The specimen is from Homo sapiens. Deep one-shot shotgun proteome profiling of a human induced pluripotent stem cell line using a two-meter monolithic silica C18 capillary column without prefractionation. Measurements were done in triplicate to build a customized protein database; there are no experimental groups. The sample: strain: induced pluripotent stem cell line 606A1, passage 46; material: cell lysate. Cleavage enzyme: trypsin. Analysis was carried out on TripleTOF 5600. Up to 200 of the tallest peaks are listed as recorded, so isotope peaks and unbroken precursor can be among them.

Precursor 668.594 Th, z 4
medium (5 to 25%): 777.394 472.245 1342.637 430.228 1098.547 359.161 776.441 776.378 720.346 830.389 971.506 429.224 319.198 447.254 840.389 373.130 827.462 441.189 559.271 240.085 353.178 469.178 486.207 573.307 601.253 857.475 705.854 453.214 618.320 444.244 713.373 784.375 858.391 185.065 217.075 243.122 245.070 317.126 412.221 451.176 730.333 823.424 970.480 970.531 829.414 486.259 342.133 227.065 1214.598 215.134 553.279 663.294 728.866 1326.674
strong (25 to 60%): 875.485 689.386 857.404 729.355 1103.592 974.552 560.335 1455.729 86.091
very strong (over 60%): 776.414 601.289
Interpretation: SRDLEQQLQDELLEVVSELQTAK
How sure: confident, 99%
PTMs: none; Chemical formula: C113H191N31O43; Monoisotopic mass: 2670.3712 Da; Backbone bonds with an ion: 17 of 22; Protein match: Rho GTPase-activating protein 4 (ARHGAP4, P98171); Location: 146-168; Species: Homo sapiens
Assignments: y3 at 319.20, y4 at 447.25, y5 at 560.34, y6 at 689.39, y7 at 776.41, y8 at 875.49, y9 at 974.55, y10 at 1103.59, b3 at 359.16, b4 at 472.25, b5 at 601.29, b6 at 729.36, b7 at 857.40, b8 at 970.48, b9 at 1098.55, b11 at 1342.64, b12 at 1455.73, y4-17 at 430.23, y8-18 at 857.48, b7-17 at 840.39, b11-17^2 at 663.29, b13-17^2 at 776.38, a7 at 829.41